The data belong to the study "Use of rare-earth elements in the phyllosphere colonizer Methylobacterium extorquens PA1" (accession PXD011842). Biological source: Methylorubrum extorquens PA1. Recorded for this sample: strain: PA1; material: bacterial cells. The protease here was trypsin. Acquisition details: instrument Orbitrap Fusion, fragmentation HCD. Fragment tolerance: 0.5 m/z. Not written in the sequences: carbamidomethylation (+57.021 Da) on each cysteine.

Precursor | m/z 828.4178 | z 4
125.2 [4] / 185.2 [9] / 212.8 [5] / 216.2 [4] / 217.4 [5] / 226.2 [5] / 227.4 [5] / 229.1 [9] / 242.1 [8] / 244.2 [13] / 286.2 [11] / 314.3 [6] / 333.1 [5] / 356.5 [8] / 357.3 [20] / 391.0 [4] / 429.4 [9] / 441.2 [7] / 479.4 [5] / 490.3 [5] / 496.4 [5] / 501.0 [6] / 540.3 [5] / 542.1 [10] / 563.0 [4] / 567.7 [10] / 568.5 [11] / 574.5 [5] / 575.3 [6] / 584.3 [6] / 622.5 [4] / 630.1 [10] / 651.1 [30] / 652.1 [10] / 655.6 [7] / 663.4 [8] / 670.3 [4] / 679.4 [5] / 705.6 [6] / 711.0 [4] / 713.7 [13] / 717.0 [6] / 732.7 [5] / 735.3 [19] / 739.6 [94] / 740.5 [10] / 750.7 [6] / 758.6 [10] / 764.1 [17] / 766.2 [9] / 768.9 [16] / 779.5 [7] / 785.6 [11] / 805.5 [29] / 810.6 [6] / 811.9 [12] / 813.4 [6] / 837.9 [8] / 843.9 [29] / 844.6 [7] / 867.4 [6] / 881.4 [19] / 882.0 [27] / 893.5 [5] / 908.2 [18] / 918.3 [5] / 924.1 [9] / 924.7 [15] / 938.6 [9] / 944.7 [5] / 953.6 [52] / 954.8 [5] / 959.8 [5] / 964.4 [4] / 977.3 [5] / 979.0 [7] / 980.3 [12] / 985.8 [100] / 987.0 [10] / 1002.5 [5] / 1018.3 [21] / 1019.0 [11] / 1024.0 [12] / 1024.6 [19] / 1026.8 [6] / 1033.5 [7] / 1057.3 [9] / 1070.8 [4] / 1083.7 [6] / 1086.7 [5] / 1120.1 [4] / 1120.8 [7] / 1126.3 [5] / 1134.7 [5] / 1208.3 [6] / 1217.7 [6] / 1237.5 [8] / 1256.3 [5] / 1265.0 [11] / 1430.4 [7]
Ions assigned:
ion	m/z
y8 2+	479.4
y9	1086.7
y11 2+	630.1
y14 2+	785.6
y17 2+	908.2
y22 3+	805.5
y23 2+	1265.0
y26 3+	953.6
y27 3+	985.8
y28 3+	1024.0
b3	242.1
b4	357.3
b7	670.3
y2-H2O	286.2
y5-H2O	584.3
y24 3+ or b9-NH3	881.4
Proposed peptides:
1) AGIDPSEIDYINAHGTSTPLGDELELKAVER 0.99
PTMs: none
Calculated monoisotopic mass: 3309.6365 Da
Precursor error: +1.7 ppm
Bonds covered: 11 of 30
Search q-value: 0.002
Precursor neutral mass: 3309.642 Da
Order not shown by the fragments: A1-I3, S6-E7, Y10-H14, G15-S17, T18-L20, G21-D22, L24-R31